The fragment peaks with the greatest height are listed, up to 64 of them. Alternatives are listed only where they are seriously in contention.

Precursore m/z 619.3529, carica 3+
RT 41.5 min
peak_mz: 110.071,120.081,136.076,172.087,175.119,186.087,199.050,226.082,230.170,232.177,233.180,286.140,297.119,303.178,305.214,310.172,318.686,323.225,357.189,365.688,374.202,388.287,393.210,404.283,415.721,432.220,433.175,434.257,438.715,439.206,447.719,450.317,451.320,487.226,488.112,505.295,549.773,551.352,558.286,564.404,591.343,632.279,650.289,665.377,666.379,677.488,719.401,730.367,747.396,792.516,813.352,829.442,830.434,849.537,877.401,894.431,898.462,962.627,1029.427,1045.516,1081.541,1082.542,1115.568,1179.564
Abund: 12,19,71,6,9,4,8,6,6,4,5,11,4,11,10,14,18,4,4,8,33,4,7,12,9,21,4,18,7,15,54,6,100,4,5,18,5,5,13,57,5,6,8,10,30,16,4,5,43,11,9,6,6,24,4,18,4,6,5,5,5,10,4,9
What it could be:
#1 [TMTpro]-EANQM[Oxidation]LGDLIK[TMTpro] - confident
Modifications: a TMTpro tag on the N-terminus, oxidation on M5 and a TMTpro tag on K11
Molecular formula: C68[13C]14H140N16[15N]4O25S
Calculated monoisotopic mass: 1855.0370 Da
Error: -0.1 ppm
Bonds covered: 9 of 10
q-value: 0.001
Observed mass: 1855.037 Da
Specificity: one end was not made by the enzyme
Interpreted peaks: 451.32 y1; 564.40 y2; 747.40 b4; 849.54 y5; 505.30 b2; 434.26 b1; 894.43 b5; 677.49 y3; 792.52 y4; 286.14 internal LGD; 305.21 intact tag; 1179.56 b8; 830.43 b5-CH4SO; 962.63 y6; 591.34 a3; 730.37 b4-NH3; 1115.57 b8-CH4SO; 719.40 a4; 877.40 b5-NH3; 433.18 internal M[Oxidation]LGD

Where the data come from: Organism of origin: Mus musculus. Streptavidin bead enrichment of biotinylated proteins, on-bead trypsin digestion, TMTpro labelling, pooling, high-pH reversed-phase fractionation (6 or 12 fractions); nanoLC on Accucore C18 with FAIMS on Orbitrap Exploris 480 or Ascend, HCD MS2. Conditions of this sample: extract: streptavidin-enriched biotinylated proteins; fraction: fraction 4. Protease for the digest: trypsin. Which fragmentation method? HCD.